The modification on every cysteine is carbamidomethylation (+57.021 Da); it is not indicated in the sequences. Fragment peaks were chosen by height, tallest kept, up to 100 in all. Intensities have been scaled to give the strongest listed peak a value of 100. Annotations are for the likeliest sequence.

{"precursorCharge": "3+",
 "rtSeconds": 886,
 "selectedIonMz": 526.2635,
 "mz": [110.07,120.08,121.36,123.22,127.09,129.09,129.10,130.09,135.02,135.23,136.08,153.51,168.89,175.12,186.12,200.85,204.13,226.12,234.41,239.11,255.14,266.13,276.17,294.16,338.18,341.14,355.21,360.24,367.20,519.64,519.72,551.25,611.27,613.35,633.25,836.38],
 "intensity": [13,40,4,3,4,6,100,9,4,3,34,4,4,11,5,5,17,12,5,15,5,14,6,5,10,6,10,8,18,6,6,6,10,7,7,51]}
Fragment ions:
  204.13 y2 +GK
  367.20 y3 +Y
  611.27 y5 +DE
  836.38 y7 +PQ
  551.25 y9++ +HQ
  276.17 b2 +FK
  613.35 b5 +VTH
  129.10 y1-H2O
  130.09 y1-NH3
  186.12 y2-H2O
  226.12 int(QP)
  239.11 int(TH)
  266.13 int(HQ)
  338.18 int(VTH)
  341.14 int(PQD)
  110.07 H immonium
  120.08 F immonium
  136.08 Y immonium
Proposed sequence: FKVTHQPQDEYGK
Confidence: confident
Modified residues: none
Molecular formula: C71H105N19O22
Precursor neutral mass: 1575.769 Da
Residues whose order the peaks leave open: F1-K2, V3-T4, P7-Q8, D9-E10, G12-K13

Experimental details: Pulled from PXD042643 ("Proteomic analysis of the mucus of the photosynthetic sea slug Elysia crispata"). This sample is of Elysia crispata origin. Proteolysis was carried out with trypsin. Data were collected with HCD fragmentation on Q Exactive.